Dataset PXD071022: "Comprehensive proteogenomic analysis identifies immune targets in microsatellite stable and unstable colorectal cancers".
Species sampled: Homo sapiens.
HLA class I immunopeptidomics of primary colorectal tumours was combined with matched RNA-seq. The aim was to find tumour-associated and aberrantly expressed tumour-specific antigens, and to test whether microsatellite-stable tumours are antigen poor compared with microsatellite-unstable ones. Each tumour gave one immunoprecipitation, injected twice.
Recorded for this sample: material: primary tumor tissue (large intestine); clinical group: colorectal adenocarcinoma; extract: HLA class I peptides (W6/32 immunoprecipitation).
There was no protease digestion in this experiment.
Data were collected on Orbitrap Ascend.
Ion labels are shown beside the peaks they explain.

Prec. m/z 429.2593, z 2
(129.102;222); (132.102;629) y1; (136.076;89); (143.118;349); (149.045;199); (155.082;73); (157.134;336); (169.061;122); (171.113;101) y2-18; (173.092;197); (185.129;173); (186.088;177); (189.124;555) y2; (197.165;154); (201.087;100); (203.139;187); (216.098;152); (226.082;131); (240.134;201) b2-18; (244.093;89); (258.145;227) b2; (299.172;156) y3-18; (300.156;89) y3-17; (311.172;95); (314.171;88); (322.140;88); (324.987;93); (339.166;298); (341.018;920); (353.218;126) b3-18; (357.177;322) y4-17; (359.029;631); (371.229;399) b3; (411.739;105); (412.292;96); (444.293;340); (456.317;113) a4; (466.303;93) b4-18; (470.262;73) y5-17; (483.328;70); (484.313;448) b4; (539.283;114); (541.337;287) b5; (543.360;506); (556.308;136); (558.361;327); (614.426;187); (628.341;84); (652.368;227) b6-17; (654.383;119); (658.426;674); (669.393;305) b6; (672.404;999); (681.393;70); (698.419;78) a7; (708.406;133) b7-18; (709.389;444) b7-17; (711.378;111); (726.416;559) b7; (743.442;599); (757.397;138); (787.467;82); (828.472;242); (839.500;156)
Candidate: KELLGQGL (confidence 0.70) / KELLGQGI (confidence 0.25)
Probably co-isolated: LAEVGRVL [z=2] - b2 185.129, b3 314.171, y4 444.293, y5 543.360, y6 672.404, y7 743.442